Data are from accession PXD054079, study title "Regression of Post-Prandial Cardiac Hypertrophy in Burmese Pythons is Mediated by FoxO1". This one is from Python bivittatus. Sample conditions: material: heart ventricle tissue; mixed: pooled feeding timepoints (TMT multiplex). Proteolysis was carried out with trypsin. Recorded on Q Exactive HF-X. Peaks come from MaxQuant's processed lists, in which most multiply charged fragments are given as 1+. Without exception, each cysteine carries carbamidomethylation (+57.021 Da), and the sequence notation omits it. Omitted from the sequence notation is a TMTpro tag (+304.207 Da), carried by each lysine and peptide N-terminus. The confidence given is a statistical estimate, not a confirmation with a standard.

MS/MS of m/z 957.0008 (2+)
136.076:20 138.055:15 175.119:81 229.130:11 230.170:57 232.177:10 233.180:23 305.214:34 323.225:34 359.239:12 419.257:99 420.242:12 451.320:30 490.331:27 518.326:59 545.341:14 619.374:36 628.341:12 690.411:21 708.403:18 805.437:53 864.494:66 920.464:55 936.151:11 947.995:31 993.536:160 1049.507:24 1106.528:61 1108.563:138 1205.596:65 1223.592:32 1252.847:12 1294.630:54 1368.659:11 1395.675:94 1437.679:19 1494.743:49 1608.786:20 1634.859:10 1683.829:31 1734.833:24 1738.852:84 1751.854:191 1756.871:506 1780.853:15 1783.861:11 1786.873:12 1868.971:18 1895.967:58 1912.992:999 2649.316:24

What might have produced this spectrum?
NVTADDEGVYSVIAR (0.99)

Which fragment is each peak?
1912.992,precursor
993.536,y9
1108.563,y10
419.257,b1
1395.675,y13
175.119,y1
864.494,y8
1205.596,b9
1106.528,b8
518.326,b2
920.464,b6
1294.630,y12
805.437,b5
1494.743,y14
619.374,b3
305.214,whole tag
1223.592,y11
947.995,precursor-H2O²⁺
490.331,a2
1049.507,b7
690.411,b4
136.076,immonium Y
1437.679,b11-H2O
708.403,y6
545.341,y5
359.239,y3
1368.659,b10
229.130,y2-NH3

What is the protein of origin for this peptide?
Titin (TTN, A0A9F5I8Y1), residues 8444 to 8458.